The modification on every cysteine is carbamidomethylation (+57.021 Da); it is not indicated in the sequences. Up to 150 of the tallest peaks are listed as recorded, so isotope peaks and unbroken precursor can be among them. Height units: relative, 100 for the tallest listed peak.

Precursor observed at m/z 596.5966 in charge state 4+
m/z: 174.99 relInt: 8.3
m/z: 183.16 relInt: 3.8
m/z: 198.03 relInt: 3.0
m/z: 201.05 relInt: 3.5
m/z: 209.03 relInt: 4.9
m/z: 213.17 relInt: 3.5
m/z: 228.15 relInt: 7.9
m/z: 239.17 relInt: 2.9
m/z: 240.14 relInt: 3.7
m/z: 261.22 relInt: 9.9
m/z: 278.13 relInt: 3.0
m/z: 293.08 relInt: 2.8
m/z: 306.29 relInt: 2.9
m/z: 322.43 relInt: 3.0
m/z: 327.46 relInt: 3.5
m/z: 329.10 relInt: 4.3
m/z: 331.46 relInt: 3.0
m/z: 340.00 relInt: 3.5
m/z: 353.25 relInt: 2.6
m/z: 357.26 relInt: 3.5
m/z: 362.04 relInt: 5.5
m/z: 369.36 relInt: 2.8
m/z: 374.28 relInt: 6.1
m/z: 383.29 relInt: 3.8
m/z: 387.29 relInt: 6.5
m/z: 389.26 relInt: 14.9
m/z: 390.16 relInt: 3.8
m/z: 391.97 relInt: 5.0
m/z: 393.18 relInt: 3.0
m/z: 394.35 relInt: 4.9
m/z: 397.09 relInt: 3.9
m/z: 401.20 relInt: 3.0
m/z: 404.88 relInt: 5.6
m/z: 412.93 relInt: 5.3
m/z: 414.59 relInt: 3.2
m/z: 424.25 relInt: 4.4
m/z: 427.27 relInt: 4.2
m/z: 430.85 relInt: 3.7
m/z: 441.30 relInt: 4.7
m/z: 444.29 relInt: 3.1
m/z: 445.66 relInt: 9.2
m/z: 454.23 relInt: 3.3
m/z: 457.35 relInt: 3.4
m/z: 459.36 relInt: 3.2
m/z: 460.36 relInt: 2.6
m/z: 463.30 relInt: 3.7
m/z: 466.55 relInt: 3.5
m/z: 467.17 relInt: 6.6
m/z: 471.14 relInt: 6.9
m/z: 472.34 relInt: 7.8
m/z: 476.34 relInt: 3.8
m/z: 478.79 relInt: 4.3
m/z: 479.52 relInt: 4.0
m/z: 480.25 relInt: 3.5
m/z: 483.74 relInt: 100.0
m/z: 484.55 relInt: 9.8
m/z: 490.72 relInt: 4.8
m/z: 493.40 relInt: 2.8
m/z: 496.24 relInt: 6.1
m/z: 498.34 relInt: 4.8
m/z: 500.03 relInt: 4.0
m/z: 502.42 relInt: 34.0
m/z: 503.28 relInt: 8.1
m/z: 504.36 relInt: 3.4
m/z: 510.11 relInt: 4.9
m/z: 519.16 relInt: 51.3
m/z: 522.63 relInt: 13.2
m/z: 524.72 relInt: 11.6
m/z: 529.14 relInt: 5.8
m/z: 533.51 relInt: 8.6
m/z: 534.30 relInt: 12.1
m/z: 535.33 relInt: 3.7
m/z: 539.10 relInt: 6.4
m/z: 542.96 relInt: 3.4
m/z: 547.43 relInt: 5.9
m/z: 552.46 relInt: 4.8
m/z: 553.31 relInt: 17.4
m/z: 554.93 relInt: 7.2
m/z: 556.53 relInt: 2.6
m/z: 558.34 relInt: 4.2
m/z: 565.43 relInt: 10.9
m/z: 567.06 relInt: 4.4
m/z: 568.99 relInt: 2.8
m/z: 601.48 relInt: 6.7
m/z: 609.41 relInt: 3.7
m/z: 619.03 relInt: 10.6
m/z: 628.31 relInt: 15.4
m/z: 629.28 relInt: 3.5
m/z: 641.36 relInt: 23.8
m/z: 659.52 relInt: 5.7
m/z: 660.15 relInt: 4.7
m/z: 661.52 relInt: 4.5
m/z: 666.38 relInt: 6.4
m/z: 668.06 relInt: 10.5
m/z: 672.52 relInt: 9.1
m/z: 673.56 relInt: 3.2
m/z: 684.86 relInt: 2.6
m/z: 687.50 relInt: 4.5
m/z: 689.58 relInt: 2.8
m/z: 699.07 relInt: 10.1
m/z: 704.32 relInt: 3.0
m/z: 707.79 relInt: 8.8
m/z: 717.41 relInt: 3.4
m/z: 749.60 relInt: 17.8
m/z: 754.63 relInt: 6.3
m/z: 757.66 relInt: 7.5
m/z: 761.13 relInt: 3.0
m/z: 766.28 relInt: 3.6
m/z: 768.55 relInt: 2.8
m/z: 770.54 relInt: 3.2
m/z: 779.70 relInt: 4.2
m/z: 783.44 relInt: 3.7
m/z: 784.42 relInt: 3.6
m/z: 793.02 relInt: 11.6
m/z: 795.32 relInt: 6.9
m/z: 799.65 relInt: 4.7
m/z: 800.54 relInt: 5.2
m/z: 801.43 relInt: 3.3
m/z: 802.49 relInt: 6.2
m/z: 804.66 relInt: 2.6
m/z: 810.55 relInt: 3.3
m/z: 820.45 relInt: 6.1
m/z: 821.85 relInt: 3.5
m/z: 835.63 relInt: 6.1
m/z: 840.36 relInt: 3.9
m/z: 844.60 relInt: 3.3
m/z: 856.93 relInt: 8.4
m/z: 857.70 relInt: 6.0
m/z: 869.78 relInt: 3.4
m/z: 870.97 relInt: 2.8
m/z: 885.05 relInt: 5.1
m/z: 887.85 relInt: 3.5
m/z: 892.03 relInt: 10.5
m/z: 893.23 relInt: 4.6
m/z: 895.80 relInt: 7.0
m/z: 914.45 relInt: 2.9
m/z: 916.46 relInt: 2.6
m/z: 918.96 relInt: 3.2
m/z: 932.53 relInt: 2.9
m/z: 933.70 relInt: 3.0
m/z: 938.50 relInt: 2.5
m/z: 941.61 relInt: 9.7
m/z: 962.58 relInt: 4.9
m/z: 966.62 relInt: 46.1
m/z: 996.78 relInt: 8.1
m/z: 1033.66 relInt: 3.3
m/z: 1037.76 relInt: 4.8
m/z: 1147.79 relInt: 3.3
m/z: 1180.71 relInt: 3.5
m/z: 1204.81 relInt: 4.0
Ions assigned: 174.99 y1; 228.15 b2; 389.26 y3; 390.16 y3 M+1; 445.66 b14^3+; 502.42 y4; 503.28 y4 M+1; 534.30 b11^2+; 601.48 y5; 619.03 b13^2+; 628.31 b6 or b19^3+; 672.52 y6; 673.56 y6 M+1; 699.07 b21^3+; 800.54 y7; 801.43 y7 M+1; 856.93 b17^2+; 892.03 b18^2+; 941.61 b19^2+
Candidate: KVISTVKAPAAIGPYSQAVLVDR
P(correct): 0.99
Molecular formula: C108H183N29O31
Share of listed intensity explained: 19%
Backbone bonds with an ion: 11 of 22
Neutral mass: 2382.357 Da
Order not fixed by the main ion series: K1-V2, I3-A11, I12-G13, Y15-S16

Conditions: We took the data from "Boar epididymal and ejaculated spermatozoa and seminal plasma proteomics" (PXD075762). Organism(s): Sus scrofa domesticus. Sample details: strain: Pietrain; material: epididymal spermatozoa; health: mature fertile; fraction: gel band 18; extract: SDS extraction, SDS-PAGE in-gel tryptic digest. For digestion, trypsin was used. The instrument was LTQ Orbitrap Velos, and the fragmentation method was CID. Low-resolution MS/MS; allow 0.5 m/z on fragment masses.